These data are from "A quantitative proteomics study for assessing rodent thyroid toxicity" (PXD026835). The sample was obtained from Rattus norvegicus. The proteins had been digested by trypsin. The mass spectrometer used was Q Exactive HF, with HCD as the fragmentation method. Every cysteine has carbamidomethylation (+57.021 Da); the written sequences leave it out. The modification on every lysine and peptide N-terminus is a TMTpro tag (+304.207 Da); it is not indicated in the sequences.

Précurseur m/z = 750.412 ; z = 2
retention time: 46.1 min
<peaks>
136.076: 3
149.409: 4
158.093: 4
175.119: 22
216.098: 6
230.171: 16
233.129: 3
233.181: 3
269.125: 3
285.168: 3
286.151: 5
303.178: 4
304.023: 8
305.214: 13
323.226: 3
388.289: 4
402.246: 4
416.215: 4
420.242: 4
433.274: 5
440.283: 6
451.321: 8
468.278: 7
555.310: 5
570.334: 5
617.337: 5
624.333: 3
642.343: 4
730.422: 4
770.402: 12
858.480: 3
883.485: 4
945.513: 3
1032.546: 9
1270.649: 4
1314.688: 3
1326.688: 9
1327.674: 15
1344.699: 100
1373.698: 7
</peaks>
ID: YSSQLSQVQR
Estimated confidence: very strong, 99%
Next best: nothing close
Mods: only the fixed ones
Elemental formula: C58[13C]7H107N17[15N]2O21
Bond coverage: 8 of 9
Neutral mass: 1498.809 Da
Annotated peaks:
<peaks>
136.076: 3 (imm(Y))
149.409: 4 (?)
158.093: 4 (y1-NH3)
175.119: 22 (y1)
216.098: 6 (?)
230.171: 16 (?)
233.129: 3 (?)
233.181: 3 (?)
269.125: 3 (?)
285.168: 3 (y2-H2O)
286.151: 5 (y2-NH3)
303.178: 4 (y2)
304.023: 8 (?)
305.214: 13 (cleaved tag)
323.226: 3 (?)
388.289: 4 (?)
402.246: 4 (y3)
416.215: 4 (internal-SSQL)
420.242: 4 (?)
433.274: 5 (?)
440.283: 6 (a1)
451.321: 8 (?)
468.278: 7 (b1)
555.310: 5 (b2)
570.334: 5 (?)
617.337: 5 (y5)
624.333: 3 (b3-H2O)
642.343: 4 (b3)
730.422: 4 (y6)
770.402: 12 (b4)
858.480: 3 (y7)
883.485: 4 (b5)
945.513: 3 (y8)
1032.546: 9 (y9)
1270.649: 4 (?)
1314.688: 3 (?)
1326.688: 9 (?)
1327.674: 15 (?)
1344.699: 100 (?)
1373.698: 7 (?)
</peaks>